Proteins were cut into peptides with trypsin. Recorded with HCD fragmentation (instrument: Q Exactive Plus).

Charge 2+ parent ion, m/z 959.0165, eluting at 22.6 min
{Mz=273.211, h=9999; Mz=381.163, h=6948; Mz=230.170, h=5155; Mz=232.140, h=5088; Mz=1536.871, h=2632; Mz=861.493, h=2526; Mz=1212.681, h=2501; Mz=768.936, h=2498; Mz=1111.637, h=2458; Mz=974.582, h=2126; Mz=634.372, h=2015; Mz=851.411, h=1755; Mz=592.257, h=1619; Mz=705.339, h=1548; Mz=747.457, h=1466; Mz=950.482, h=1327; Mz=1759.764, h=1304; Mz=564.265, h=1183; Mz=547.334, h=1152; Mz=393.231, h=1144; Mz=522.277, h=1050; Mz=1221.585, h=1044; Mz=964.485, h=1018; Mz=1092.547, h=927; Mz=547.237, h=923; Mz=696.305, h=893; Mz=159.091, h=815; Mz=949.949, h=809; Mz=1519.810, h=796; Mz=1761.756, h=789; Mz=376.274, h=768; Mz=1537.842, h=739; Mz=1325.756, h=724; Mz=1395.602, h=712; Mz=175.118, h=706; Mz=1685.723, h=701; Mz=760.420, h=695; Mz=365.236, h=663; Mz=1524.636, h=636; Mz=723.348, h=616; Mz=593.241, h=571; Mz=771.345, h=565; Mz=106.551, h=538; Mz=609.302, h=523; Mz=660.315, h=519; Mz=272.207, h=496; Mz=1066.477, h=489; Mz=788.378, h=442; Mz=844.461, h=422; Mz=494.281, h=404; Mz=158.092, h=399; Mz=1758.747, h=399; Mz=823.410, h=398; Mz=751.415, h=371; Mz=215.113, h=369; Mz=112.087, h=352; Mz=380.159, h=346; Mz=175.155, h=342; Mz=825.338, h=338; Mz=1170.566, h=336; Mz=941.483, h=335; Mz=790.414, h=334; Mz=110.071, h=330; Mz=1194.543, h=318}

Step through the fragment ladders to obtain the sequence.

Neutral precursor mass: 1916.018 Da, from m/z 959.0165 at charge 2+.

y series, C-terminal end first, starting from the mass of water plus a proton (19.018):
y1 376.274: +357.256 = K(+229.16)
y3 547.334: +171.060 = a gap that fits G + N (order open)
y4 634.372: +87.038 = S
y5 747.457: +113.085 = L/I
y6 861.493: +114.036 = N
y7 974.582: +113.089 = L/I
y8 1111.637: +137.055 = H
y9 1212.681: +101.044 = T
y10 1325.756: +113.075 = L/I
y12 1536.871: +211.115 = a gap that fits N + P (order open)
Step from the last y ion to MH+: 380.15 = C(+47.98) with the terminal +229.16

b series | from N-terminus | start H+ (1.007):
b1 381.163: +380.156 = C(+47.98) with the terminal +229.16
b3 592.257: +211.094 = a gap that fits N + P (order open)
b4 705.339: +113.082 = L/I
b? 1170.566: +465.227 = residues not identified by this step

Result: [TMT6plex]-C[Trioxidation]<211.094>LTHLNLS<171.060>K[TMT6plex], incomplete where a mass is shown. Read L as L or I.

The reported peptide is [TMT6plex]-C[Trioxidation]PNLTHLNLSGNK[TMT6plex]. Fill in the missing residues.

211.094 = PN (calculated 211.096)
171.060 = GN (calculated 171.064)
Peptide mass: 1916.019 Da (calculated).

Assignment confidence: 0.90
Annotated peaks:
b1	381.163
whole tag	230.170
y12	1536.871
y6	861.493
y9	1212.681
y12++	768.936
y8	1111.637
y7	974.582
y4	634.372
b3	592.257
b4	705.339
y5	747.457
a3	564.265
y3	547.334
y1	376.274
y10	1325.756
y12-NH3++	760.420
b5-H2O	788.378
y6-NH3	844.461
b8	1170.566
imm(H)	110.071